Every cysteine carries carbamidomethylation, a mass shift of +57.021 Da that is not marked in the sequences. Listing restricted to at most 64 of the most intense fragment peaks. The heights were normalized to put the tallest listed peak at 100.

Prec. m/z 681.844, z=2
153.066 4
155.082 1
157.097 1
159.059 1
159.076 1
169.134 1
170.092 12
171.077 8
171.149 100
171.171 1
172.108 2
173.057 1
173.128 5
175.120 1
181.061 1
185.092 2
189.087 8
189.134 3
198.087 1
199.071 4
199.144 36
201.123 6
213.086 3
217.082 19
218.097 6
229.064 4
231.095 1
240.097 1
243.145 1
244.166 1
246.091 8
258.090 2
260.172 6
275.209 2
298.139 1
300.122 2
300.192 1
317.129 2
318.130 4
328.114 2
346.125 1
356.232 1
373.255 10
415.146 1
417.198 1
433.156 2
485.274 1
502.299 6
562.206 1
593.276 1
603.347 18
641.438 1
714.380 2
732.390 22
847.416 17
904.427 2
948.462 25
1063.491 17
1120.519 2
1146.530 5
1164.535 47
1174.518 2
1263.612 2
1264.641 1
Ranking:
1) VVTDTDETELAR[+14.0157] 90%
Formula: C56H95N15O24; Calculated mass: 1361.6674 Da; Bond coverage: 11 of 11; Source protein: Eukaryotic translation initiation factor 2 subunit 1 (Eif2s1, Q6ZWX6); Organism: Mus musculus; Neutral mass: 1361.673 Da; Order taken from the database: none
Identified fragments: y1 189.134 | y2 260.172 | y3 373.255 | y4 502.299 | y5 603.347 | y6 732.390 | y7 847.416 | y8 948.462 | y9 1063.491 | y10 1164.535 | y11 1263.612 | b2 199.144 | b3 300.192 | y1-NH3 172.108 | y2-NH3 243.145 | y3-NH3 356.232 | y4-NH3 485.274 | y6-H2O 714.380 | y10-H2O 1146.530 | a2 171.149 | VT-CO internal 173.128 | TD-CO internal 189.087 | TD-H2O internal 199.071 | VT internal 201.123 | TD internal 217.082 | TDT-H2O internal 300.122 | TDT internal 318.130 | TDE-H2O internal 328.114 | TDE internal 346.125 | VTDT internal 417.198 | TDTD internal 433.156

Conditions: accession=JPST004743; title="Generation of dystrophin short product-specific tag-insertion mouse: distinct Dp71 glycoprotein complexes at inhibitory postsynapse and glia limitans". The sample is from Mus musculus. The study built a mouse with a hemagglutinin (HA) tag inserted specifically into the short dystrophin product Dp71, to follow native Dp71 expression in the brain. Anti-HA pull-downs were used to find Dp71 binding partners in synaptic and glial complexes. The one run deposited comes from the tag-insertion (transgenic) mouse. The protease here was trypsin. Instrument: Q Exactive; fragmentation: HCD.